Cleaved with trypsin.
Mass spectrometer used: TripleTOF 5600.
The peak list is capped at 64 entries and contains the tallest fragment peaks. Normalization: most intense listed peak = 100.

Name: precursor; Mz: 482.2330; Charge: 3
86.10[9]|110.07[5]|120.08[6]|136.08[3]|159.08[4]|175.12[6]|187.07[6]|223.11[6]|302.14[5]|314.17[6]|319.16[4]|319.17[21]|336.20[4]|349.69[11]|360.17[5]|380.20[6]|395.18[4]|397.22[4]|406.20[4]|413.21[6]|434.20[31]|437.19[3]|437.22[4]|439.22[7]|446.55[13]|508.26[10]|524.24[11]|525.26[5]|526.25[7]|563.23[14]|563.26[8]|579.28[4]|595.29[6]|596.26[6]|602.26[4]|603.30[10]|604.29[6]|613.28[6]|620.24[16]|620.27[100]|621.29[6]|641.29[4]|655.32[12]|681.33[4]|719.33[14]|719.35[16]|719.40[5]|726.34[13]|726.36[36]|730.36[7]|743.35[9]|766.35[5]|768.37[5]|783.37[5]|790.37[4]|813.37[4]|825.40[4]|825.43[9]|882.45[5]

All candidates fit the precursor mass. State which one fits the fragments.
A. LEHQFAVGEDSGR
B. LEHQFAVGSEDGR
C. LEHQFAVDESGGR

The answer is A. Compare the matched b and y ions: 14 for A, 12 for B and 10 for C.

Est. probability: 0.99
Fragment annotation:
175.12,y1
319.17,y3
434.20,y4
563.23,y5
620.27,y6
719.33,y7
360.17,y7^2
790.37,y8
380.20,b3
508.26,b4
655.32,b5
726.36,b6
825.43,b7
882.45,b8
302.14,y3-17
602.26,y6-18
524.24,y10-18^2
319.16,b5-18^2
187.07,GE internal
86.10,imm(L/I)
110.07,imm(H)
120.08,imm(F)